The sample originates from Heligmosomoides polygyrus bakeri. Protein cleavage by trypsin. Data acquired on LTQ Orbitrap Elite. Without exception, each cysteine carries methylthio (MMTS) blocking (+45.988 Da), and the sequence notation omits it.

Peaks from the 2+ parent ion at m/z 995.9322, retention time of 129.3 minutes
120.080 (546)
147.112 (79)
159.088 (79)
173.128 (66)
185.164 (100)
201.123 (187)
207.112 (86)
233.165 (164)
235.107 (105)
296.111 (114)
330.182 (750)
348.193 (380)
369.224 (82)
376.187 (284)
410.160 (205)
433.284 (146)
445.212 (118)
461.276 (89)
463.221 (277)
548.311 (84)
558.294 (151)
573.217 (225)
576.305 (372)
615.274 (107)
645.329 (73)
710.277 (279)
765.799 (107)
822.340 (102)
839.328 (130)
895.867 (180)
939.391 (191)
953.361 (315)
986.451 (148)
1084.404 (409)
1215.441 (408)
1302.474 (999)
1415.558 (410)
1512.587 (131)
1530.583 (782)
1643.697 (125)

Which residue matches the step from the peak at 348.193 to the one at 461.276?
Subtraction gives 113.083, which matches the residue mass of leucine or isoleucine (L/I) (113.084).

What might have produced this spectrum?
{"ISFIDLSMMNEHYNCK": "almost certain, 99%"}

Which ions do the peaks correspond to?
[(120.080, "imm(F)"), (147.112, "y1"), (173.128, "a2"), (201.123, "b2"), (207.112, "int. SF-CO"), (235.107, "int. SF"), (296.111, "y2"), (330.182, "b3-H2O"), (348.193, "b3"), (376.187, "int. FID"), (410.160, "y3"), (433.284, "a4"), (461.276, "b4"), (463.221, "int. SFID"), (548.311, "a5"), (558.294, "b5-H2O"), (573.217, "y4"), (576.305, "b5"), (710.277, "y5"), (765.799, "y12^2"), (822.340, "y13^2"), (839.328, "y6"), (895.867, "y14^2"), (939.391, "y15^2"), (953.361, "y7"), (1084.404, "y8"), (1215.441, "y9"), (1302.474, "y10"), (1415.558, "y11"), (1512.587, "y12-H2O"), (1530.583, "y12"), (1643.697, "y13")]

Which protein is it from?
Zinc metalloproteinase (HPBE_LOCUS23422, A0A183GL53), residues 277 to 292; number of other genes with the same peptide: 1.

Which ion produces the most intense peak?
Assignment for m/z 1302.474: y10, i.e. the last 10 residues (SMMNEHYNCK), charge 1+.